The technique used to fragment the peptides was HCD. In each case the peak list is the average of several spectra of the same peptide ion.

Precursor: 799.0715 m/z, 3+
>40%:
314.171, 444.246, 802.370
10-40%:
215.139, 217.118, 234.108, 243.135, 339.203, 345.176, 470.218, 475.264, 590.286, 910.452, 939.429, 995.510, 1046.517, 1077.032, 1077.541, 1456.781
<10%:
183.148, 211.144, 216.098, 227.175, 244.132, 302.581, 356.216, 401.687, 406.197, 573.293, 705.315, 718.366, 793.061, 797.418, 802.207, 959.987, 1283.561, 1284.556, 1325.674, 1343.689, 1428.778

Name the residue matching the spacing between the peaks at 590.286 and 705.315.
A difference of 115.029 is observed; it matches aspartate (D), residue mass 115.027.

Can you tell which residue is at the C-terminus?
Arginine, i.e. R.

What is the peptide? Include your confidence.
ELYAVANREPVTIHPDDAQTR
Estimated probability: 0.99

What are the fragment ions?
802.370 y7+, 1456.781 b13+, 215.139 a2+, 939.429 y8+, 1077.541 y19++ M+1, 470.218 y8++, 475.264 y4+, 243.135 b2+, 995.510 y18++, 590.286 y5+, 1077.032 y19++, 910.452 y16++, 1046.517 b9+, 1428.778 a13+, 793.061 parent-H2O+++, 959.987 y17++, 401.687 y7++, 1343.689 b12+, 705.315 y6+, 718.366 y19+++, 797.418 b14++, 1325.674 b12-H2O+, 406.197 b3+